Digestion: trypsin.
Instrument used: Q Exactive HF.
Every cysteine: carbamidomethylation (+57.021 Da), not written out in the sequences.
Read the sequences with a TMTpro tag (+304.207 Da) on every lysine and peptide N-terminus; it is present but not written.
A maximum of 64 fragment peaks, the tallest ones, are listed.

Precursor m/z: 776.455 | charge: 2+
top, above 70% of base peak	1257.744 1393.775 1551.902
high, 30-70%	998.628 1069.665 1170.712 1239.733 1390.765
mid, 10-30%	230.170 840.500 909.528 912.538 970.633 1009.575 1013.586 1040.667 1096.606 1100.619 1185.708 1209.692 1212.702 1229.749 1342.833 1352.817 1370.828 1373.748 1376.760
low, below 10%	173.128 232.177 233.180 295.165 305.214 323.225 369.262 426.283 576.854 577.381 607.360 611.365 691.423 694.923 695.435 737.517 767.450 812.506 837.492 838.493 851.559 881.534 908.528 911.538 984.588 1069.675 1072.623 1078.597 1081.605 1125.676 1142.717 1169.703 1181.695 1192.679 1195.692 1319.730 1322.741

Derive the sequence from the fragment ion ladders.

For the precursor at m/z 776.455 in charge state 2+, the neutral mass is 1550.895 Da.

Stepping through the b ions from the N-terminus, beginning from a proton (1.007):
b1 737.517: +736.510 = K(+304.21) with the terminal +304.21
b2 851.559: +114.042 = N
b3 998.628: +147.069 = F
b4 1069.665: +71.037 = A
b5 1170.712: +101.047 = T
b6 1257.744: +87.032 = S
b7 1370.828: +113.084 = L/I
Between the last b ion and the whole peptide (MH+ - H2O): 163.06 = Y

The matching sequence is KNFATSLY, which has a calculated mass of 1550.895 Da. Note that the steps do not separate L from I.

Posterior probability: 0.99
What each peak is:
  295.165 y2
  737.517 b1
  851.559 b2
  998.628 b3
  1069.665 b4
  1170.712 b5
  1257.744 b6
  1370.828 b7
  576.854 b5-H2O^2+
  1239.733 b6-H2O
  1352.817 b7-H2O
  970.633 a3
  1142.717 a5
  1229.749 a6
  1342.833 a7
  767.450 prec-H2O^2+
  1551.902 prec
  305.214 cleaved tag